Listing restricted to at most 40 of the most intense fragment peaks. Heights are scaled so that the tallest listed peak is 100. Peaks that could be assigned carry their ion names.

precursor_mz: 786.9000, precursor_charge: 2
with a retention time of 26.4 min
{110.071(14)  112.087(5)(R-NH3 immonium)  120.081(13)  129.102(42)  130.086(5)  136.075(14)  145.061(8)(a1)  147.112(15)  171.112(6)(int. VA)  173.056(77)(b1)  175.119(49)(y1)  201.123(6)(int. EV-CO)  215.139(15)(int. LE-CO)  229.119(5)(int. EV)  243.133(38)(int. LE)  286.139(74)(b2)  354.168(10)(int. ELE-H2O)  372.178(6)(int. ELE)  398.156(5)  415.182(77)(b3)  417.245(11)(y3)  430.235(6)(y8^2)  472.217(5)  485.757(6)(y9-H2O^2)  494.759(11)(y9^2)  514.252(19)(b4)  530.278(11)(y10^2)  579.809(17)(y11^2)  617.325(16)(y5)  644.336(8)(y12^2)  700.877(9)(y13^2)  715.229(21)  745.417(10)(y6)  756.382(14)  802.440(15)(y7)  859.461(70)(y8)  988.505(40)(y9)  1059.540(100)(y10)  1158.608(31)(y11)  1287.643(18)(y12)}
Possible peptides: {"[Carbamyl]-ELEVAEGGKAELER": "near certain, 99%"}
Mods: carbamylation on the N-terminus
Error: +4.0 ppm
Source protein: Hsp90 co-chaperone Cdc37 (CDC37, Q16543)
Position in protein: 70-83
Organism: Homo sapiens
Measured neutral mass: 1571.785 Da

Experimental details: Sampled organism(s): Homo sapiens. Recorded for this sample: material: lung tissue; clinical group: lung squamous cell carcinoma tumor; method: label-free LC-MS/MS, Q Exactive, basic reversed-phase fractionation; fraction: bRPLC fraction 10. Protein digestion was performed with trypsin. Fragmentation method: HCD.